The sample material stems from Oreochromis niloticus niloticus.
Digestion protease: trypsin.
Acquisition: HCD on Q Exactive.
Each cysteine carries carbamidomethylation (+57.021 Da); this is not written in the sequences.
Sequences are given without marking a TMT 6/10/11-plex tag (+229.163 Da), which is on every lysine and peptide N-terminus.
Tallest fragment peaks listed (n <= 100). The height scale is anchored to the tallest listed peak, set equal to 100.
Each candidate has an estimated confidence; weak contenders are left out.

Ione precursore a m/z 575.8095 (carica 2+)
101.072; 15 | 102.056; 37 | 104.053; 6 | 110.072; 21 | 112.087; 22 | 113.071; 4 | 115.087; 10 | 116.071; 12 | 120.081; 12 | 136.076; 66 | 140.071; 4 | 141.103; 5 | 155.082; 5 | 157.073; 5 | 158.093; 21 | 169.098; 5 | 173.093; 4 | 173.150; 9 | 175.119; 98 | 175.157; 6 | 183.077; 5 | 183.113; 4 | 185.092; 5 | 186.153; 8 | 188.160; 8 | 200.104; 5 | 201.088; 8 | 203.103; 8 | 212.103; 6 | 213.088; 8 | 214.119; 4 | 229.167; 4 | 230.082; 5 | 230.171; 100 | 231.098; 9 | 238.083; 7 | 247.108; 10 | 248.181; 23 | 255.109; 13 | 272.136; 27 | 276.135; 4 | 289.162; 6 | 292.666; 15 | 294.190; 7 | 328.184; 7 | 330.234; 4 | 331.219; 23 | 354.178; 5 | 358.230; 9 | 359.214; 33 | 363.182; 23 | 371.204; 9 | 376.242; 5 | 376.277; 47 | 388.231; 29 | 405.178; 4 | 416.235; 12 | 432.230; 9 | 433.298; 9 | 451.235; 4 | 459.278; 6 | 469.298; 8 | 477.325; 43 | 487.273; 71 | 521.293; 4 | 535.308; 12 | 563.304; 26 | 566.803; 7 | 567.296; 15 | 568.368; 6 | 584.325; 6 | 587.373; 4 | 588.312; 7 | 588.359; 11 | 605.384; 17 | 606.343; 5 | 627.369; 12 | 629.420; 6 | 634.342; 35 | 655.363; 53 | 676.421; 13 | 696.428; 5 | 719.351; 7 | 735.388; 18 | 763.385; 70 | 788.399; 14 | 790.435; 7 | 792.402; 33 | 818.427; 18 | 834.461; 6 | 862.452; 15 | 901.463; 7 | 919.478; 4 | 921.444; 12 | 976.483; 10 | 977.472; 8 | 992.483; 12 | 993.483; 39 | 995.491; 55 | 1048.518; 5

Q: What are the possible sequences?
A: EGFAEVNR (prob. 99%)

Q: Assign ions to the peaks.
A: {"230.171": "intact tag", "175.119": "y1", "763.385": "b5", "102.056": "immonium E", "634.342": "b4", "359.214": "b1", "792.402": "y7", "388.231": "y3", "272.136": "y2-NH3", "563.304": "b3", "331.219": "a1", "112.087": "immonium R-NH3", "158.093": "y1-NH3", "735.388": "a5", "567.296": "p-NH3 2+", "862.452": "b6", "416.235": "b2", "535.308": "a3", "120.081": "immonium F", "371.204": "y3-NH3", "566.803": "p-H2O 2+", "588.312": "y5", "289.162": "y2", "834.461": "a6", "606.343": "a4", "276.135": "int(GFA)", "405.178": "int(GFAE)"}
Probably mixed in: EQPAYTEAQTK (3+), giving y1 376.277, y2 477.325, b2 487.273, b3 584.325, y3 605.384, b4 655.363, y4 676.421, b5 818.427, b6 919.478, b7 1048.518